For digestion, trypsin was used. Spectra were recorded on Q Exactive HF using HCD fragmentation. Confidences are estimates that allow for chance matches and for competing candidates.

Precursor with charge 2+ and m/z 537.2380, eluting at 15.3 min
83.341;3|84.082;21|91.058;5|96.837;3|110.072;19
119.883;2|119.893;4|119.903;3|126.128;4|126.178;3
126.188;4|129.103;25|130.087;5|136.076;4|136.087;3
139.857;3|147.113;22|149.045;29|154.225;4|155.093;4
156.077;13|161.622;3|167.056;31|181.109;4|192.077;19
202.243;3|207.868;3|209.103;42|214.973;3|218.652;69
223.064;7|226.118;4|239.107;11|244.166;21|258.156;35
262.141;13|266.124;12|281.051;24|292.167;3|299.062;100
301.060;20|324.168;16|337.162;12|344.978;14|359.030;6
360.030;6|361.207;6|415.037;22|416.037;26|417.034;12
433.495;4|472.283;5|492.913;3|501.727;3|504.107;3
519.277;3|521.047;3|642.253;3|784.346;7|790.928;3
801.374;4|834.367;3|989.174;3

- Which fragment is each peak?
  147.113 y1 +K, 262.141 y2 +D, 361.207 y3 +V, 209.103 b2 +AH, 337.162 b3 +Q, 129.103 y1-H2O, 130.087 y1-NH3, 801.374 y7-CH4SO, 181.109 a2, 84.082 immonium K-NH3, 110.072 immonium H

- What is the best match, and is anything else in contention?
  AHQNM(+15.99)DVDK
Estimated confidence: secure

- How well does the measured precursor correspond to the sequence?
  Expected m/z 537.2377; deviation +0.6 ppm.

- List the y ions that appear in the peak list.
  y1, y2 and y3.

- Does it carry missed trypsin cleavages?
  None present.

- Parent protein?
  Charged multivesicular body protein 4 (shrb, Q8T0Q4), residues 115 to 123.